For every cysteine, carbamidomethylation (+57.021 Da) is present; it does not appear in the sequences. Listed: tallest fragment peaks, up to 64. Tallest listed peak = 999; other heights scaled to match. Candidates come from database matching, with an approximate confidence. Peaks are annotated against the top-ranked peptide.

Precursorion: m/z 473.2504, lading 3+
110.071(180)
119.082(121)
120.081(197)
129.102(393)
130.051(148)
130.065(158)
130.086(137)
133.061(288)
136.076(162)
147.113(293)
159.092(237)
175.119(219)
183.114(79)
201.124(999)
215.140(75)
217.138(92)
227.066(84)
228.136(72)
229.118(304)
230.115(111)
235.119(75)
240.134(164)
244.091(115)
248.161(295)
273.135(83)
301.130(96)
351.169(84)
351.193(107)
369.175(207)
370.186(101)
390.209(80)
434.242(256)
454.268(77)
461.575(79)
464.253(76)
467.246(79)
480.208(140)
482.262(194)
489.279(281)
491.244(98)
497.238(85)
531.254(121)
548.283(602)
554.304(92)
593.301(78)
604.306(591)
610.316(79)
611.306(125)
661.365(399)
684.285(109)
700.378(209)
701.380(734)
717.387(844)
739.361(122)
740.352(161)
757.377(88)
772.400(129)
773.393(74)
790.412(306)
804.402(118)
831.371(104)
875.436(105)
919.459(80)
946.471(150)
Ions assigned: b2-H2O^2+ 120.081 | y1-H2O 129.102 | y1-NH3 130.086 | y1 147.113 | immonium W 159.092 | b2-NH3 240.134 | y2 248.161 | b3-NH3 369.175 | b6-H2O^2+ 370.186 | y3 434.242 | precursor-H2O^3+ 467.246 | b4-NH3 482.262 | y4-NH3 531.254 | y4 548.283 | b5-H2O 610.316 | b5-NH3 611.306 | y5 661.365 | b6-H2O 739.361 | b6-NH3 740.352 | b6 757.377 | y6-H2O 772.400 | y6-NH3 773.393 | y6 790.412 | y7 919.459
Interpretation: QKELEELNWTK
Certainty: near certain
Error: +3.2 ppm
Share of listed intensity explained: 39%
Backbone bonds with an ion: 7 of 10
Observed mass: 1416.729 Da
Stretches of unproven order: Q1-L4
Likely interfering peptide: TQMLAASYELHR, charge 3, m/z 473.91; its peaks: y1 175.119 | b2 230.115 | y4 554.304 | y6 804.402 | y7 875.436 | y8 946.471

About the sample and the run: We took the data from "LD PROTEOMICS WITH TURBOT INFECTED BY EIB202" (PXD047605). Sample from Scophthalmus maximus. Sample conditions: material: liver lipid droplets; time: 48 hours post-injection; treatment: PBS injection (control). Proteins were proteolysed with trypsin. MS instrument: Q Exactive HF | fragmentation: HCD.